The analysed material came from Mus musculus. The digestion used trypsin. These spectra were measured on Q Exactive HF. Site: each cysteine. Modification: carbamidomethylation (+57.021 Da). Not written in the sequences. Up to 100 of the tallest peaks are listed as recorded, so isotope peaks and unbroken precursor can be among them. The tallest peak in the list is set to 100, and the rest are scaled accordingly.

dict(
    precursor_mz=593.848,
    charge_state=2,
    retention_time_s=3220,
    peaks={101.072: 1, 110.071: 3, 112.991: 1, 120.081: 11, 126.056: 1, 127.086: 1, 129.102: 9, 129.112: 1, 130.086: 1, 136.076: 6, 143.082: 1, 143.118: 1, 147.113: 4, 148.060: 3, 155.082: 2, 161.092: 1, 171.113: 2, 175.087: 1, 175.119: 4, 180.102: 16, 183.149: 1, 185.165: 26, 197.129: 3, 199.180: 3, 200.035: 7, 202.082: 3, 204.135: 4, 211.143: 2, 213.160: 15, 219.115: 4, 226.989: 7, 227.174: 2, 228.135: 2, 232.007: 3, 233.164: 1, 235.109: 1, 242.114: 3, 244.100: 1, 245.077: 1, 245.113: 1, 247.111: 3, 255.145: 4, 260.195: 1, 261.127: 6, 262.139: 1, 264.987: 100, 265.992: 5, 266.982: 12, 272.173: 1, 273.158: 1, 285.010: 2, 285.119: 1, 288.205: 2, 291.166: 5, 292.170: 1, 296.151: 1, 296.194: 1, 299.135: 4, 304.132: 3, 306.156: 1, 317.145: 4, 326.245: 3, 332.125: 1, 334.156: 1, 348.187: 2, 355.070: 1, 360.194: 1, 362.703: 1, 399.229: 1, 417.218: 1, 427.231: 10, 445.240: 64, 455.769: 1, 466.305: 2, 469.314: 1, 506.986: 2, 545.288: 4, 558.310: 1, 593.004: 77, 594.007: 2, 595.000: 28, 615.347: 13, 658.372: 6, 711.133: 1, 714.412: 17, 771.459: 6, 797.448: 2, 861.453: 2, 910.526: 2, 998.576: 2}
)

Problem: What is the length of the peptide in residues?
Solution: 12 residues in total.

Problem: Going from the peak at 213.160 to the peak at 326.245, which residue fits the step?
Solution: The residue mass of leucine or isoleucine (L/I) is 113.084, which matches the gap of 113.085.

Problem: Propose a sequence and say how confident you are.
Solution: VILM[Oxidation]VGLPGSGK (prob. 99%)

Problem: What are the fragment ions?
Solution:
y1 147.113
y2 204.135
y3 291.166
y4 348.187
y5 445.240
y7 615.347
y8 714.412
y9 861.453
b2 213.160
b3 326.245
y1-H2O 129.102
y1-NH3 130.086
y3-H2O 273.158
y5-H2O 427.231
y9-CH4SO 797.448
a2 185.165
internal GSG 202.082
internal PGS 242.114
internal PGSG 299.135
internal M[Oxidation]VG 304.132
internal LM[Oxidation]V 360.194
internal LM[Oxidation]VG 417.218
y3 M+1 292.170